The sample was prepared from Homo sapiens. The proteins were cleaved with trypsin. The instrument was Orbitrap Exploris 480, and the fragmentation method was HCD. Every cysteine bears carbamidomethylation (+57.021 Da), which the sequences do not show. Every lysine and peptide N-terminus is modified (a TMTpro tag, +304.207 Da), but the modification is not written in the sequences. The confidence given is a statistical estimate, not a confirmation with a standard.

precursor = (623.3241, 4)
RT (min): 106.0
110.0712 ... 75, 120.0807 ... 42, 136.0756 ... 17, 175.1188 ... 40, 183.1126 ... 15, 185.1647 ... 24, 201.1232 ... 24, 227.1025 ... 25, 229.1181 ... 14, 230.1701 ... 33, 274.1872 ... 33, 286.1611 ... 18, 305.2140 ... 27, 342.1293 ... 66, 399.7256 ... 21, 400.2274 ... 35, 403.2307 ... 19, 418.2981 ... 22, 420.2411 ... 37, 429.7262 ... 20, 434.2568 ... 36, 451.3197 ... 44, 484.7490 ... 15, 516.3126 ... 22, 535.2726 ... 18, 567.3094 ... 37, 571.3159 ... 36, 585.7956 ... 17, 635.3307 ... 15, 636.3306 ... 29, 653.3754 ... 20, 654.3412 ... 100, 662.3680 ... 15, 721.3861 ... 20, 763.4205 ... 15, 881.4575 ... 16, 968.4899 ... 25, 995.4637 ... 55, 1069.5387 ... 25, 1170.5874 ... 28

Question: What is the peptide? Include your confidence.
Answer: DFSPEDIIVTTSNNHIEVR (prob. 0.99)

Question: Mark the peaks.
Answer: 175.1188 is y1 +R; 274.1872 is y2 +V; 403.2307 is y3 +E; 516.3126 is y4 +I; 653.3754 is y5 +H; 881.4575 is y7 +NN; 968.4899 is y8 +S; 484.7490 is y8++; 1069.5387 is y9 +T; 535.2726 is y9++; 1170.5874 is y10 +T; 585.7956 is y10++; 635.3307 is y11++ +V; 420.2411 is b1 +D; 567.3094 is b2 +F; 654.3412 is b3 +S; 995.4637 is b6 +PED; 636.3306 is b3-H2O; 183.1126 is int VT-H2O; 201.1232 is int VT; 227.1025 is int PE; 229.1181 is int DI; 342.1293 is int PED; 110.0712 is imm. H; 120.0807 is imm. F; 305.2140 is cleaved tag

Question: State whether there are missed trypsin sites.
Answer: No, none.

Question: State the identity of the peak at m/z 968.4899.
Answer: m/z 968.4899 represents y8, namely the last 8 residues (SNNHIEVR), charge 1+.

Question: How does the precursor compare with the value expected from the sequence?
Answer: With a calculated m/z of 623.3253, the error comes to -2.0 ppm.

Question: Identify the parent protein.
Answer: Heat shock protein beta-7 (HSPB7, Q9UBY9), residues 90 to 108.